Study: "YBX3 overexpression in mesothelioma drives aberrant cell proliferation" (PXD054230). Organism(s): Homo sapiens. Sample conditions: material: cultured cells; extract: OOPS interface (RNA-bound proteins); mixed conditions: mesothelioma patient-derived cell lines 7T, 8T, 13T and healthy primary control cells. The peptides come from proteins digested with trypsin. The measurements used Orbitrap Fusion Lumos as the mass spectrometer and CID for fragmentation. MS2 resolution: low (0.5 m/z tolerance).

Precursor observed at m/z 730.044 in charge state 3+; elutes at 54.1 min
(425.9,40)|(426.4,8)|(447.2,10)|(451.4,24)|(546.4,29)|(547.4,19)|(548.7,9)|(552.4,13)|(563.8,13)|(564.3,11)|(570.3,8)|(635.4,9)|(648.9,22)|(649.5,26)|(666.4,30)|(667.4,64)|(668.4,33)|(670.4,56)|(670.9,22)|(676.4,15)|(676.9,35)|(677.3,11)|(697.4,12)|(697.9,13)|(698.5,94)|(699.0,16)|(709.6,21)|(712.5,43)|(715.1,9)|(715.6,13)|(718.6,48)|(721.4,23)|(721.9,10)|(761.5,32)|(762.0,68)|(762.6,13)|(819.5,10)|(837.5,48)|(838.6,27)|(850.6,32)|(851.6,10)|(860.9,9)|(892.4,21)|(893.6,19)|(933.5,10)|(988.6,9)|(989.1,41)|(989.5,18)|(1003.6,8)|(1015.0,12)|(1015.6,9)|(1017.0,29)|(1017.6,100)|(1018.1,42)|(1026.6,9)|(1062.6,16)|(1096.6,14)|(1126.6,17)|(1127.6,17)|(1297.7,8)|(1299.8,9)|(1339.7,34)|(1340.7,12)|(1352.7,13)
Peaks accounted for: {"570.3": "y5", "667.4": "y6 +P", "892.4": "y8 +PQ", "1126.6": "y10 +PH", "563.8": "y10^2", "676.4": "y12^2 +PQ", "451.4": "y12^3", "546.4": "b3 +[TMTpro]-AAV", "709.6": "b4 +Y", "837.5": "b5 +Q", "1062.6": "b7 +PQ", "648.9": "b9^2 +PH", "697.4": "b10^2 +P", "761.5": "b11^2 +Q", "988.6": "b15^2", "1017.0": "b16^2 +G", "819.5": "b5-H2O", "447.2": "b2 or y8^2", "668.4": "y6 13C", "838.6": "b5 13C"}
Candidate: [TMTpro]-AAVYQPQPHPQPPPYGH
Est. probability: 0.99
Mods: a TMTpro tag on the N-terminus | Formula: C96[13C]7H147N25[15N]2O26 | Explained intensity: 30% | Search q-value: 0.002 | Protein: Fibronectin (FN1, P02751) | Organism: Homo sapiens | Order not fixed by the main ion series: A1-V3, P6-Q7, P8-H9, P13-Y15